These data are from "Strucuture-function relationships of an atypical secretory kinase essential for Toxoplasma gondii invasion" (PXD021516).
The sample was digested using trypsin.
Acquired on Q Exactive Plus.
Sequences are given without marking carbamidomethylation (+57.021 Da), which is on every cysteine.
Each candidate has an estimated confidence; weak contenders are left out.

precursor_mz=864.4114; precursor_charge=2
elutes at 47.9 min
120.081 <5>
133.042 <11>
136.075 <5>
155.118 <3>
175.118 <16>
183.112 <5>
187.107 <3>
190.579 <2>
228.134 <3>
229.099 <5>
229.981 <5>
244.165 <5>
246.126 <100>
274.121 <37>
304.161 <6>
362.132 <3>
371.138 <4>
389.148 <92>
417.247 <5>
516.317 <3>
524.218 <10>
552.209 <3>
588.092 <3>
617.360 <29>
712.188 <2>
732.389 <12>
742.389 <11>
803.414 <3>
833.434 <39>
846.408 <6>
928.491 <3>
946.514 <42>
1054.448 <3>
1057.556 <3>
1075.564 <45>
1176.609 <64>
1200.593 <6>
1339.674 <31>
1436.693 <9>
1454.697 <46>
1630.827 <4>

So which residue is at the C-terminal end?
Arginine, written R.

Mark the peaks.
y1	175.12
y2	304.16
y3	417.25
y4	516.32
y5	617.36
y6	732.39
y7	833.43
y8	946.51
y9	1075.56
y10	1176.61
y11	1339.67
y12	1454.70
b2	274.12
b3	389.15
b4	552.21
y9-H2O	1057.56
y12-H2O	1436.69
b3-H2O	371.14
a1	133.04
a2	246.13
a4	524.22
imm(Y)	136.08

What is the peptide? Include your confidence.
CLDYTELTDTVIER
Match confidence: 99%

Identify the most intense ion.
The ion at m/z 246.126 is a2, corresponding to the first 2 residues (CL), charge 1+, minus CO.

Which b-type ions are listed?
b2, b3 and b4.